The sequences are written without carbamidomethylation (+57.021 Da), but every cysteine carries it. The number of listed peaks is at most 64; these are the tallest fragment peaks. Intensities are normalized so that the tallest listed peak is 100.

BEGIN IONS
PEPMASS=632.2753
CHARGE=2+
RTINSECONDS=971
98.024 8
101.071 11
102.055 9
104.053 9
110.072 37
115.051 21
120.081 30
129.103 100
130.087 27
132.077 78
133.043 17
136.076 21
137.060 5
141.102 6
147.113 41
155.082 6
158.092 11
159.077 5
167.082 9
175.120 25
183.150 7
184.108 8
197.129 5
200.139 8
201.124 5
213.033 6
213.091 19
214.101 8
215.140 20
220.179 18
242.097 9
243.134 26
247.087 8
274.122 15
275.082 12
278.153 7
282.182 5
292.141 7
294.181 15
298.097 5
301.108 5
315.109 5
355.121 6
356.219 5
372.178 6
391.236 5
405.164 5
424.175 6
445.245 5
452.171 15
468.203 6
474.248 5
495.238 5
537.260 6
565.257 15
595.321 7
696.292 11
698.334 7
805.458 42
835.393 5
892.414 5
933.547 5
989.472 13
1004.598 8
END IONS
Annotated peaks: 147.11 y1 +K, 294.18 y2 +F, 698.33 y5 +CLM, 835.39 y6 +H, 892.41 y7 +G, 989.47 y8 +P, 495.24 y8 2+, 275.08 b2 +NC, 129.10 y1-H2O, 130.09 y1-NH3, 247.09 a2, 292.14 internal PGH, 315.11 internal CPG, 355.12 internal GHC, 405.16 internal CLM, 452.17 internal CPGH, 468.20 internal GHCL, 565.26 internal PGHCL, 696.29 internal PGHCLM, 104.05 immonium M, 110.07 immonium H, 120.08 immonium F, 133.04 immonium C(cam)
Possible peptides:
- NCPGHCLMFK (confidence 99%)
Modified residues: only the fixed ones
Calculated monoisotopic mass: 1262.5359 Da
Share of listed intensity explained: 45%
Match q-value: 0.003
Species: Saccharomyces cerevisiae
Measured neutral mass: 1262.536 Da
Specificity: one end was not made by the enzyme
Residues the ladder does not order: N1-C2, C6-M8

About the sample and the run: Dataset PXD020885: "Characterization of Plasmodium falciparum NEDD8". Sample organism: Saccharomyces cerevisiae. Cleavage enzyme: trypsin. The instrument in this experiment was Q Exactive HF; ions were fragmented by HCD.